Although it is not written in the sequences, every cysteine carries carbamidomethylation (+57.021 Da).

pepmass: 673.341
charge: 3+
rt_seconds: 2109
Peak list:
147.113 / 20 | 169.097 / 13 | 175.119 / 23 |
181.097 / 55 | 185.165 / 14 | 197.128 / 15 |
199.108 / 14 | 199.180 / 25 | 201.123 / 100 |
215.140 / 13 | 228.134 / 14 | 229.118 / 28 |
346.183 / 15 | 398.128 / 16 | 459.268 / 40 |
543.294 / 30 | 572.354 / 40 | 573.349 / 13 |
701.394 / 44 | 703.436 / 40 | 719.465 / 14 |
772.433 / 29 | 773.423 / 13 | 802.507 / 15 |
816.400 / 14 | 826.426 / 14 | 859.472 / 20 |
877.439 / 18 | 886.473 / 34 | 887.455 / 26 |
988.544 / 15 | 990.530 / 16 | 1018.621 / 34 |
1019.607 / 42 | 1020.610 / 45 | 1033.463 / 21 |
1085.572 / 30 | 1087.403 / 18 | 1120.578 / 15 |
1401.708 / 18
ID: DIMEKPGFDVNAEILNGR
Match confidence: 99%
Theoretical neutral mass: 2016.9939 Da
Share of listed intensity explained: 38%
Backbone bonds with an ion: 10 of 17
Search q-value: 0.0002
Precursor neutral mass: 2017.001 Da
Ion assignments: 175.119 y1, 201.123 a2, 229.118 b2, 346.183 y3, 459.268 y4, 572.354 y5, 701.394 y6, 772.433 y7, 886.473 y8, 1033.463 b9, 1401.708 y13

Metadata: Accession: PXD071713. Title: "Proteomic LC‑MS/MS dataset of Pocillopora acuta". The sample was obtained from Pocillopora acuta. Conditions of this sample: material: whole larvae (pool of 10); time: stage 4 settler. The peptides result from digestion with trypsin. Instrument used: Q Exactive HF. Fragmentation used: HCD.